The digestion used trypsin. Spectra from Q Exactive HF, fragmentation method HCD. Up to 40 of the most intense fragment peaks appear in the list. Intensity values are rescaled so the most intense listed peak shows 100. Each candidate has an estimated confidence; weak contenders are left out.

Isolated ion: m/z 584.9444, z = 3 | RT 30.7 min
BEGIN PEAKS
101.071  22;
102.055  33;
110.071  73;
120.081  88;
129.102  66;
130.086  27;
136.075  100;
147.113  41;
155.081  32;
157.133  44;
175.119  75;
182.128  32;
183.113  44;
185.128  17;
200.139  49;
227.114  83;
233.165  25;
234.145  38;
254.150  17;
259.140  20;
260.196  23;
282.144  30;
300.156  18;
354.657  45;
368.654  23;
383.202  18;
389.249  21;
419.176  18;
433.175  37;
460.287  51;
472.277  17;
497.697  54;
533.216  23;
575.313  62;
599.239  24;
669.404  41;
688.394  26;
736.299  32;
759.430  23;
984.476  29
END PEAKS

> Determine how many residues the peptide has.
15 residues in total.

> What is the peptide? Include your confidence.
(pyro)-QESDRHEEALDAITR, probability 99%

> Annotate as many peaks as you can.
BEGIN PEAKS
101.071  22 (immonium Q);
102.055  33 (immonium E);
110.071  73 (immonium H);
120.081  88 (?);
129.102  66 (?);
130.086  27 (?);
136.075  100 (?);
147.113  41 (?);
155.081  32 (?);
157.133  44 (?);
175.119  75 (y1);
182.128  32 (?);
183.113  44 (?);
185.128  17 (?);
200.139  49 (?);
227.114  83 (?);
233.165  25 (?);
234.145  38 (?);
254.150  17 (?);
259.140  20 (y2-NH3);
260.196  23 (?);
282.144  30 (?);
300.156  18 (internal ALD);
354.657  45 (?);
368.654  23 (b6 2+);
383.202  18 (?);
389.249  21 (y3);
419.176  18 (?);
433.175  37 (b7 2+);
460.287  51 (y4);
472.277  17 (?);
497.697  54 (b8 2+);
533.216  23 (b9 2+);
575.313  62 (y5);
599.239  24 (b5);
669.404  41 (?);
688.394  26 (y6);
736.299  32 (b6);
759.430  23 (y7);
984.476  29 (?)
END PEAKS

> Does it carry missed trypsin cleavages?
missed=1; after R5.

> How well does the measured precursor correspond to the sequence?
The computed m/z is 584.9431; the error is therefore +2.2 ppm.